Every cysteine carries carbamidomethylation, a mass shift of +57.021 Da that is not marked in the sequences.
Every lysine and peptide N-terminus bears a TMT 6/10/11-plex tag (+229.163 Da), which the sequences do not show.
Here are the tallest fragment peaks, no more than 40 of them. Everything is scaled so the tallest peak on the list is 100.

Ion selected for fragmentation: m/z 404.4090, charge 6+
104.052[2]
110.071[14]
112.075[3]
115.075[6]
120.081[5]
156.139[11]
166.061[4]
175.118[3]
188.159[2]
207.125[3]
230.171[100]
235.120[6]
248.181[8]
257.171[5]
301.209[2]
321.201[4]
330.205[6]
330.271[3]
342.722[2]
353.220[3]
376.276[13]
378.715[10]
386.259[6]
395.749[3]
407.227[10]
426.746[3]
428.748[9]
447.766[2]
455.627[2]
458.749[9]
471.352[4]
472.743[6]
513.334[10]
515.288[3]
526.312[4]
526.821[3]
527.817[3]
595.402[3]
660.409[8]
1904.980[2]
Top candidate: APSRN[+0.9840]GMILKPHFHK - very strong, 98%
Molecular formula: C102[13C]12H184N27[15N]3O25S; Monoisotopic mass: 2420.4083 Da; Intensity explained: 63%; Neutral mass: 2420.410 Da; Residues the ladder does not order: P2-R4, L9-K10, P11-H12
What each peak is:
376.28,y1
513.33,y2
257.17,y2^2
660.41,y3
447.77,y5^2
455.63,y7^3
301.21,b1
321.20,b4^2
378.72,b5^2
407.23,b6^2
472.74,b7^2
104.05,immonium M
110.07,immonium H
120.08,immonium F
230.17,whole tag

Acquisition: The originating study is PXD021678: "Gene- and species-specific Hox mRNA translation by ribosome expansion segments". The sample was taken from Mus musculus. The peptides come from proteins digested with trypsin. Precursors were fragmented using HCD; instrument: LTQ Orbitrap Elite.